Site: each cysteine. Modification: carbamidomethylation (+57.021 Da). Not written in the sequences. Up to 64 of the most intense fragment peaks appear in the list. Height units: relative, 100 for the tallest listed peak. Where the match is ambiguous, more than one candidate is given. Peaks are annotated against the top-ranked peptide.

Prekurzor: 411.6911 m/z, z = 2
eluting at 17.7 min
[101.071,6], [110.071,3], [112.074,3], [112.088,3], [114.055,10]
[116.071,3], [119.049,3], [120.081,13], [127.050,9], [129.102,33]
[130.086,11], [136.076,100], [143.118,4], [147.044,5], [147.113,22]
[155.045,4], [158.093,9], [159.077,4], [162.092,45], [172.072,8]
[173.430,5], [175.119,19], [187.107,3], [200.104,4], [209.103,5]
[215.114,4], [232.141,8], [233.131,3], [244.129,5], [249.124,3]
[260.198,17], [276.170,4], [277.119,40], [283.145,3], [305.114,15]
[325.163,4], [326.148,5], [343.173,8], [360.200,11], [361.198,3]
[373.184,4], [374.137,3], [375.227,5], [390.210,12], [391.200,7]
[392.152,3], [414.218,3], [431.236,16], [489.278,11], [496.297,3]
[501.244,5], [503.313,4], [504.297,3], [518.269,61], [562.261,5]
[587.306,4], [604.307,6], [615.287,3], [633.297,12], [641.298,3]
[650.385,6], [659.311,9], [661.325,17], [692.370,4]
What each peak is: [(175.119, "y1+ +R"), (232.141, "y2+ +G"), (360.200, "y3+ +Q"), (431.236, "y4+ +A"), (518.269, "y5+ +S"), (633.297, "y6+ +D"), (305.114, "b2+ +[+26.0157]-YD"), (158.093, "y1-NH3+"), (215.114, "y2-NH3+"), (343.173, "y3-NH3+"), (501.244, "y5-NH3+"), (615.287, "y6-H2O+"), (374.137, "b3-H2O+"), (162.092, "a1+"), (277.119, "a2+"), (159.077, "int SA"), (200.104, "int AQ"), (101.071, "Imm-Q"), (112.088, "Imm-R-NH3"), (136.076, "Imm-Y")]
Candidate peptides: {"[+26.0157]-YDSAQGR": "strong, 85%", "anything else": "very weak, 15%"}
Calculated mass: 821.3668 Da
Precursor mass error: +1.1 ppm
Explained intensity: 56%
Backbone bonds with an ion: 6 of 6
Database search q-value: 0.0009
Taxon: Fusobacterium nucleatum
Measured neutral mass: 821.368 Da

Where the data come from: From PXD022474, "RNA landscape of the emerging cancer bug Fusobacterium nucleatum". Origin (species): Fusobacterium nucleatum subsp. nucleatum ATCC 23726. Conditions of this sample: strain: ATCC 23726. Proteins were digested with trypsin. The fragmentation method was HCD, and the measurements were made on Orbitrap Fusion.